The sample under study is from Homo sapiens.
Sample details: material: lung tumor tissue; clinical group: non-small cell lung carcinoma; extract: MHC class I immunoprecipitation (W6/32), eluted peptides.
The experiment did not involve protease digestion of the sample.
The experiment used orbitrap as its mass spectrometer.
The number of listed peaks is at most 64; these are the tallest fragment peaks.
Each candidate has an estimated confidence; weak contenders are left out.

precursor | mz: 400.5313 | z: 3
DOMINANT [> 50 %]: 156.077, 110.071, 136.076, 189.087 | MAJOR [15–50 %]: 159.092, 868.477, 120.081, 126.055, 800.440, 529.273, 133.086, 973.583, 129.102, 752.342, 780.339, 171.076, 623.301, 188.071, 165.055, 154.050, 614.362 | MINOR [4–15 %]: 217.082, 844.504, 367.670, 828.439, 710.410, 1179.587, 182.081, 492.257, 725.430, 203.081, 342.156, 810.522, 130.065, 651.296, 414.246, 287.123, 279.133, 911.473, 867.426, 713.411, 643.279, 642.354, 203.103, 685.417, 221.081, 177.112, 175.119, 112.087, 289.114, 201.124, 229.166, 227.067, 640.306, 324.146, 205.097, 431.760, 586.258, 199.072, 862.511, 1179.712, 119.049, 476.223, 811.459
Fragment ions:
  156.08 y1
  342.16 y2
  710.41 y5
  811.46 y6
  868.48 y7
  492.26 y8++
  217.08 b2
  324.15 y2-H2O
  199.07 b2-H2O
  189.09 a2
  414.25 int(GTVR)
  110.07 imm(H)
  112.09 imm(R-NH3)
  159.09 imm(W)
Candidate: SEDGTVRIWH (confidence 0.99)
Formula: C52H78N16O17
Mass error: -0.8 ppm
Intensity explained: 36%
Source protein: Coatomer subunit beta' (COPB2, P35606)
Location: 248-257
Taxon: Homo sapiens
Measured neutral mass: 1198.572 Da
Stretches of unproven order: S1-E2, V6-I8